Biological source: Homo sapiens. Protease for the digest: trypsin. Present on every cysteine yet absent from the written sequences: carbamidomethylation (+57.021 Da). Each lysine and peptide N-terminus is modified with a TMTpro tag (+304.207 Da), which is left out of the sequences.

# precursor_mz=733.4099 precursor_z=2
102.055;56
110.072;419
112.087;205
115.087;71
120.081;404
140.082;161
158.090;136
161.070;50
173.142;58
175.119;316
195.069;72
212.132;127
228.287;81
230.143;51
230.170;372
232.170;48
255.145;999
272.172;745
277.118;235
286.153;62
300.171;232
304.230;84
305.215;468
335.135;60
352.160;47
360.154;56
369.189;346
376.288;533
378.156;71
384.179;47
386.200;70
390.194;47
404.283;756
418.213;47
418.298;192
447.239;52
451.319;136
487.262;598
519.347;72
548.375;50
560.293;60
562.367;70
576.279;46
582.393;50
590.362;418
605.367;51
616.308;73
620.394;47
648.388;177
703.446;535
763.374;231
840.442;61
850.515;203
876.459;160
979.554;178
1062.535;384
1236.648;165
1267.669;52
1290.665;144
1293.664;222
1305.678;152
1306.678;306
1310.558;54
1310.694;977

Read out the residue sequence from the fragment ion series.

The precursor sits at m/z 733.4099 with charge 2+, so the neutral mass is 1464.805 Da.

Series: y; read from: C-terminus; start: water plus a proton (19.018):
y1 175.119: +156.101 = R
y2 272.172: +97.053 = P
y4 487.262: +215.090 = a gap that fits N + T, or Q + S (order open)
y5 616.308: +129.046 = E
y6 763.374: +147.066 = F
y7 876.459: +113.085 = L/I
y8 1062.535: +186.076 = W
What is left from the last y ion to MH+: 403.28 = V with the terminal +304.21

b ladder (N-terminus first), start = proton (1.007):
b1 404.283: +403.276 = V with the terminal +304.21
b2 590.362: +186.079 = W
b3 703.446: +113.084 = L/I
b4 850.515: +147.069 = F
b5 979.554: +129.039 = E

What the steps support is VWLFE<gap 215.090>PR; they leave the rest open. L is written for L/I.

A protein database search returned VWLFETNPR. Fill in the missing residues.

215.090: TN, 215.091 by calculation
The whole peptide comes to 1464.805 Da, against 1464.805 measured.

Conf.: high
Peak annotations:
255.15 y2-NH3
404.28 b1
272.17 y2
487.26 y4
703.45 b3
376.29 a1
305.22 intact tag
590.36 b2
120.08 imm. F
1062.54 y8
369.19 y3-NH3
175.12 y1
277.12 int FE
300.17 int WL
763.37 y6
112.09 imm. R-NH3
850.52 b4
979.55 b5
876.46 y7
616.31 y5
562.37 a2
102.06 imm. E
447.24 int WLF
576.28 int WLFE